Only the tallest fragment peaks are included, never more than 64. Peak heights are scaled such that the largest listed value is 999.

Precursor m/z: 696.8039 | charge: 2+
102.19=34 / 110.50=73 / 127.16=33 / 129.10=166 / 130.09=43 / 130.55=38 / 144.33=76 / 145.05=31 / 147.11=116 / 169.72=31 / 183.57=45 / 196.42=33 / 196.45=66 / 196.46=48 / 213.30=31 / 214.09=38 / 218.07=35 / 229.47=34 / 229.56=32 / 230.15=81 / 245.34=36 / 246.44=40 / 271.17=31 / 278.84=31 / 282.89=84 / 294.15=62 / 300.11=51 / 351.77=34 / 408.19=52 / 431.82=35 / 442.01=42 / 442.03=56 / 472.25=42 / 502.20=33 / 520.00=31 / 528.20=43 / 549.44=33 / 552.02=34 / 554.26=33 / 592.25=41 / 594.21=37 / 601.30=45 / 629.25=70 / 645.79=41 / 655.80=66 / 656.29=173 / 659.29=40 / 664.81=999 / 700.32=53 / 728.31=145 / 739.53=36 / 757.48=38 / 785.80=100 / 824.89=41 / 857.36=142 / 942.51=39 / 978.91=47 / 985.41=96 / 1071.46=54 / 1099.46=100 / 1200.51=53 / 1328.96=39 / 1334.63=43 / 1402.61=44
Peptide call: C(+39.99)RNNTVEQNM(+15.99)K
P(correct): 75%
Lower-ranked matches: anything else (confidence 25%)
What each peak is:
- y1-H2O, 129.10
- y1-NH3, 130.09
- y1, 147.11
- y2-CH4SO, 230.15
- y2, 294.15
- b2, 300.11
- y3, 408.19
- y4-CH4SO, 472.25
- b4, 528.20
- y5-CH4SO, 601.30
- b5, 629.25
- precursor-CH4SO++, 664.81
- a6, 700.32
- b6, 728.31
- b7, 857.36
- b8, 985.41
- a9, 1071.46
- b9, 1099.46

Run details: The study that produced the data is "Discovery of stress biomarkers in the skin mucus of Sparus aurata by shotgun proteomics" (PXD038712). Source species: Sparus aurata. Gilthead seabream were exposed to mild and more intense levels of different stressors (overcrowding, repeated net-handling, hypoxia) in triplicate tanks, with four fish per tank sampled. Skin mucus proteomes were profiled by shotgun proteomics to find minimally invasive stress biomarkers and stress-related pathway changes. Experimental condition: material: skin mucus; treatment: repeated net-handling. Digestion of the proteins employed trypsin. Instrument for these spectra: Q Exactive.